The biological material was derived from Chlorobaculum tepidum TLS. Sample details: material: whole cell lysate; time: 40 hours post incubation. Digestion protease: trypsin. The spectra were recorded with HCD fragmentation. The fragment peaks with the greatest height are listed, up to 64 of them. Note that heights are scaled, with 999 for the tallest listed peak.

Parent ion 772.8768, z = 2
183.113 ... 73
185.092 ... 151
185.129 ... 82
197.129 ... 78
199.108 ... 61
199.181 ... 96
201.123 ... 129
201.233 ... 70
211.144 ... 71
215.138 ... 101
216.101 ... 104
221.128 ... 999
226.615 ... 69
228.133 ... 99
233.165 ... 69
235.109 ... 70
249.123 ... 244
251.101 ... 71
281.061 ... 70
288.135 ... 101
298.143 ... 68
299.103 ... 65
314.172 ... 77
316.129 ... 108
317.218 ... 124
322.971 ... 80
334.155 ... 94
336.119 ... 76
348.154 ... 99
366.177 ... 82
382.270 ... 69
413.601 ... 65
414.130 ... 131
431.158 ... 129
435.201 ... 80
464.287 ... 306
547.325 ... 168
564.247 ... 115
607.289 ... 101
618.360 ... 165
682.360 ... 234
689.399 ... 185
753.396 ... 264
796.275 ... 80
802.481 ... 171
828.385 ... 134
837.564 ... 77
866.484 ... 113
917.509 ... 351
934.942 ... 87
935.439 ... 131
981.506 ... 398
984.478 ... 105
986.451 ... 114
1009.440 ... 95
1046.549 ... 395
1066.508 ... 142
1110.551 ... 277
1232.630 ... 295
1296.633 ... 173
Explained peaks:
y3	317.218
y4	464.287
y6	682.360
y7	753.396
y8	866.484
y9	981.506
y10	1110.551
y11	1296.633
b2	249.123
b3	435.201
b4	564.247
y5-CH4SO	547.325
y6-CH4SO	618.360
y7-CH4SO	689.399
y8-CH4SO	802.481
y9-CH4SO	917.509
y10-CH4SO	1046.549
y11-CH4SO	1232.630
a2	221.128
WED internal	431.158
Leading candidate: TFWEDLAAM(ox)FGIK
Probability: 99%
Modifications: oxidation on M9 | Molecular formula: C73H105N15O20S | Bonds covered: 8 of 12 | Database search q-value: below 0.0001 | Protein's organism: Chlorobaculum tepidum | Observed mass: 1543.739 Da | Residues the ladder does not order: T1-F2, A8-M9, G11-K13